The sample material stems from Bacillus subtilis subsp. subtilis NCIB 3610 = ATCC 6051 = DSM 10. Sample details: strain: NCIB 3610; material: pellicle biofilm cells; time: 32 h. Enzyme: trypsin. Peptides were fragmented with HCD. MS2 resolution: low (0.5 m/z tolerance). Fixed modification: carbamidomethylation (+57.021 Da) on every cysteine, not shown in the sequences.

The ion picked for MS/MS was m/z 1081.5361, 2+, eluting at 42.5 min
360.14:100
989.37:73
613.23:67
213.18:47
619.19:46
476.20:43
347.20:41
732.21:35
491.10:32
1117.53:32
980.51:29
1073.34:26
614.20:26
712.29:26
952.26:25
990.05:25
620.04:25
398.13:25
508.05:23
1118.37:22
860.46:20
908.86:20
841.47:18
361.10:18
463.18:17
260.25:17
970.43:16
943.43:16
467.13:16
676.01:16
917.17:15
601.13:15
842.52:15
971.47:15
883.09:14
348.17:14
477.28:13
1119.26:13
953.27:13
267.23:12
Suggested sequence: GKPDFMQIQFEEVHESIK
Conf.: high
Calculated mass: 2161.0514 Da | Error: +2.9 ppm | Intensity explained: 40% | Bonds covered: 10 of 17 | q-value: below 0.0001 | Protein: 6-carboxyhexanoate--CoA ligase (bioW, P53559) | Precursor neutral mass: 2161.058 Da | Order not fixed by the main ion series: G1-K2, P3-D4, F5-Q9, I17-K18
Identified fragments:
360.14:100 [unassigned]
989.37:73 [y16++]
613.23:67 [y5+]
213.18:47 [unassigned]
619.19:46 [unassigned]
476.20:43 [y4+]
347.20:41 [y3+]
732.21:35 [unassigned]
491.10:32 [unassigned]
1117.53:32 [y9+]
980.51:29 [unassigned]
1073.34:26 [unassigned]
614.20:26 [y5+ iso1]
712.29:26 [y6+]
952.26:25 [unassigned]
990.05:25 [unassigned]
620.04:25 [unassigned]
398.13:25 [b4+]
508.05:23 [unassigned]
1118.37:22 [y9+ iso1]
860.46:20 [unassigned]
908.86:20 [unassigned]
841.47:18 [y7+]
361.10:18 [unassigned]
463.18:17 [unassigned]
260.25:17 [y2+]
970.43:16 [y8+]
943.43:16 [unassigned]
467.13:16 [unassigned]
676.01:16 [unassigned]
917.17:15 [unassigned]
601.13:15 [unassigned]
842.52:15 [unassigned]
971.47:15 [unassigned]
883.09:14 [y14++]
348.17:14 [unassigned]
477.28:13 [y4+ iso1]
1119.26:13 [unassigned]
953.27:13 [unassigned]
267.23:12 [unassigned]